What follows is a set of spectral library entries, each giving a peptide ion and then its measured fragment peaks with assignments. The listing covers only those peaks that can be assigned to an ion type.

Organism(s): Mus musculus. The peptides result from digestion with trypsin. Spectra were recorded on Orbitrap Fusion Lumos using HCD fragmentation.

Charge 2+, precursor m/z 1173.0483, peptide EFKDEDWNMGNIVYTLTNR
1150.616,100 [y10];1395.704,97 [y12];1581.766,76 [y13];1281.668,73 [y11];767.407,73 [y6];866.472,57 [y7];604.340,50 [y5];1696.778,37 [y14];1825.838,36 [y15];120.080,32 [imm F]
979.547,31 [y8];502.223,30 [b4-H2O];175.119,29 [y1];136.076,27 [imm Y];746.305,26 [b6-H2O];390.210,25 [y3];488.196,21 [internal-KDED];503.289,20 [y4];249.124,19 [a2]
Confidence in the match: high, 99%